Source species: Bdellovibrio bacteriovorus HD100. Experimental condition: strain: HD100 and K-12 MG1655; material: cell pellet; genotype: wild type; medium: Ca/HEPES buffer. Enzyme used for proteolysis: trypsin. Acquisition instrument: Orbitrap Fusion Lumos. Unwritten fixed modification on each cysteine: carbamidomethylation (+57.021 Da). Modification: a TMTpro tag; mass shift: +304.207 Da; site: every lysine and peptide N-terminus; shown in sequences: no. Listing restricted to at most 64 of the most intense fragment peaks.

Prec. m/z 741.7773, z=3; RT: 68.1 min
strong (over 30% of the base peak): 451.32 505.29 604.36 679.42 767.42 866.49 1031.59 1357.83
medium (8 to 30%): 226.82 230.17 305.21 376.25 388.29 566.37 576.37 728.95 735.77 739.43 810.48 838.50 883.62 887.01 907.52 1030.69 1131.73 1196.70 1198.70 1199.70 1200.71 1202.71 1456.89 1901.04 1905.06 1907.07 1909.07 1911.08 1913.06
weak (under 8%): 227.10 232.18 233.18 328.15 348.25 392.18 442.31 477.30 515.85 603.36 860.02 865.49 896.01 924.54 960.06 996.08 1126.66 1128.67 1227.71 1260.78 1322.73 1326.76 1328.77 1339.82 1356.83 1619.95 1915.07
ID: AEVYVPETFKK
Estimated confidence: secure, 99%
Calculated mass: 2222.3132 Da
Precursor error: -1.4 ppm
Intensity explained: 69%
Bonds covered: 10 of 10
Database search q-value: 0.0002
Source protein: Adhesin domain-containing protein (Bd3310, Q6MI60)
Taxon: Bdellovibrio bacteriovorus
Order not shown by the fragments: none
Ions assigned:
| m/z | ion |
|---|---|
| 451.32 | y_1 |
| 883.62 | y_2 |
| 442.31 | y_2++ |
| 1030.69 | y_3 |
| 515.85 | y_3++ |
| 1131.73 | y_4 |
| 566.37 | y_4++ |
| 1260.78 | y_5 |
| 1357.83 | y_6 |
| 679.42 | y_6++ |
| 1456.89 | y_7 |
| 728.95 | y_7++ |
| 1619.95 | y_8 |
| 810.48 | y_8++ |
| 860.02 | y_9++ |
| 924.54 | y_10++ |
| 376.25 | b_1 |
| 505.29 | b_2 |
| 604.36 | b_3 |
| 767.42 | b_4 |
| 866.49 | b_5 |
| 887.01 | b_10++ |
| 1339.82 | y_6-H2O |
| 348.25 | a_1 |
| 477.30 | a_2 |
| 576.37 | a_3 |
| 739.43 | a_4 |
| 838.50 | a_5 |
| 735.77 | p-H2O+++ |
| 227.10 | internal PE |
| 328.15 | internal PET |
| 392.18 | internal EVY |
| 907.52 | internal PETFK |
| 305.21 | tag ion |